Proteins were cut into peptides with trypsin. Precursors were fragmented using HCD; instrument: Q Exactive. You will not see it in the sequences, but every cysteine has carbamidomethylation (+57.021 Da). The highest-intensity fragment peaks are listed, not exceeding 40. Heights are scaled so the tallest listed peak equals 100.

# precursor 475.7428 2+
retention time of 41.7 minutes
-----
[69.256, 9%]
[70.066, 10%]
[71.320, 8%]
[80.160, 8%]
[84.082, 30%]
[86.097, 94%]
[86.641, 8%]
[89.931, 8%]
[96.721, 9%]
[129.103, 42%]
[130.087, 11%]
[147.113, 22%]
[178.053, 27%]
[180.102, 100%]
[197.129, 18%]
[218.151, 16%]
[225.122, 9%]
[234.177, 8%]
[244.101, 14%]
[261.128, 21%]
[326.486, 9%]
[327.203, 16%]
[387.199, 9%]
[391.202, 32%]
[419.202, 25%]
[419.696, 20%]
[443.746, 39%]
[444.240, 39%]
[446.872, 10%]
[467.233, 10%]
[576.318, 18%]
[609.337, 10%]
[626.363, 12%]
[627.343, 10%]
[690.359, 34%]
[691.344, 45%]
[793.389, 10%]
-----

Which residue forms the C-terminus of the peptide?
The residue is lysine (K).

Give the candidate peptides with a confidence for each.
LM[+15.9949]NGKPM[+15.9949]K
Certainty: high, 99%

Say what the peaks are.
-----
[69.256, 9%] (?)
[70.066, 10%] (imm. P)
[71.320, 8%] (?)
[80.160, 8%] (?)
[84.082, 30%] (imm. K-NH3)
[86.097, 94%] (imm. L/I)
[86.641, 8%] (?)
[89.931, 8%] (?)
[96.721, 9%] (?)
[129.103, 42%] (y(1)-H2O)
[130.087, 11%] (y(1)-NH3)
[147.113, 22%] (y(1))
[178.053, 27%] (?)
[180.102, 100%] (?)
[197.129, 18%] (b(2)-CH4SO)
[218.151, 16%] (?)
[225.122, 9%] (?)
[234.177, 8%] (?)
[244.101, 14%] (?)
[261.128, 21%] (b(2))
[326.486, 9%] (?)
[327.203, 16%] (y(3)-CH4SO)
[387.199, 9%] (?)
[391.202, 32%] (y(3))
[419.202, 25%] (y(7)^2+)
[419.696, 20%] (?)
[443.746, 39%] (precursor-CH4SO^2+)
[444.240, 39%] (?)
[446.872, 10%] (?)
[467.233, 10%] (precursor-NH3^2+)
[576.318, 18%] (y(5))
[609.337, 10%] (?)
[626.363, 12%] (y(6)-CH4SO)
[627.343, 10%] (?)
[690.359, 34%] (y(6))
[691.344, 45%] (?)
[793.389, 10%] (?)
-----

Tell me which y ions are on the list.
y1, y3, y5, y6 and y7.

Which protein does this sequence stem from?
Plasma membrane ATPase 1 (PMA1, P05030), residues 885 to 892.